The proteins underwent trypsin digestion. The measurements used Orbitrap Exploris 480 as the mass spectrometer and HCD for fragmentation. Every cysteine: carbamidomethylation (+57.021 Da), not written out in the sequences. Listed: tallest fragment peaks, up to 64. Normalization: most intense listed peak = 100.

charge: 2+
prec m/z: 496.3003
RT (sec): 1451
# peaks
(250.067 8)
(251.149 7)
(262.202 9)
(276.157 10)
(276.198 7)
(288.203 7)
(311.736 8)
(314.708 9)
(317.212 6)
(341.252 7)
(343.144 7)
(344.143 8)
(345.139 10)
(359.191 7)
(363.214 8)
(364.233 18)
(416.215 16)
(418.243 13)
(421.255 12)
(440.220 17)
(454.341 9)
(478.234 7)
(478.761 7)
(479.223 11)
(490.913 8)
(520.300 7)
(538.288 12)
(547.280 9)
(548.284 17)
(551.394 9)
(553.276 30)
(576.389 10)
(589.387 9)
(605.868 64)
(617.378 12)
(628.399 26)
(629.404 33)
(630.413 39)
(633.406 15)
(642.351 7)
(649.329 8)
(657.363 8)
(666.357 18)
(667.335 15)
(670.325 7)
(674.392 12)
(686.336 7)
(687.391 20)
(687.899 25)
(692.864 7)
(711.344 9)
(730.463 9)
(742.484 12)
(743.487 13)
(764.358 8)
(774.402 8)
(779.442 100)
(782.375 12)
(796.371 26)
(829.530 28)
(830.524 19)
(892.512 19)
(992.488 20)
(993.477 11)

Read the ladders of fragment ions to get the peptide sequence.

Precursor (2+) at m/z 496.3003: neutral mass 990.586 Da.

y series | from C-terminus | start H2O + H+ (19.018):
y 359.191: +340.173 = residues left unassigned
y 416.215: +57.024 = G
y 553.276: +137.061 = H
y 666.357: +113.081 = L/I
y 779.442: +113.085 = L/I
y 892.512: +113.070 = L/I
Beyond the last y ion, up to the whole peptide (MH+): 99.08 = V

b fragments, read from the N-terminus, starting with one proton (1.007):
b 576.389: +575.382 = residues left unassigned
b 633.406: +57.017 = G
b 730.463: +97.057 = P
b 829.530: +99.067 = V
Mass difference, last b ion to MH+ minus H2O: 144.05 = a mass that would fit G + S

Result: VLLLHGPV[144.05], incomplete where a mass is shown. L = Leu or Ile.

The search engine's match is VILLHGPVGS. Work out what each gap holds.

GS accounts for the 144.05 gap (calc. 144.053).
Calculated mass 990.586 Da; observed 990.586 Da.

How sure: almost certain
Fragment annotation:
779.442 → y8
553.276 → y6
829.530 → b8
892.512 → y9
666.357 → y7
364.233 → int(LLH)
416.215 → y5
633.406 → b6
421.255 → int(LLHG)
576.389 → b5
730.463 → b7
359.191 → y4
317.212 → b6²⁺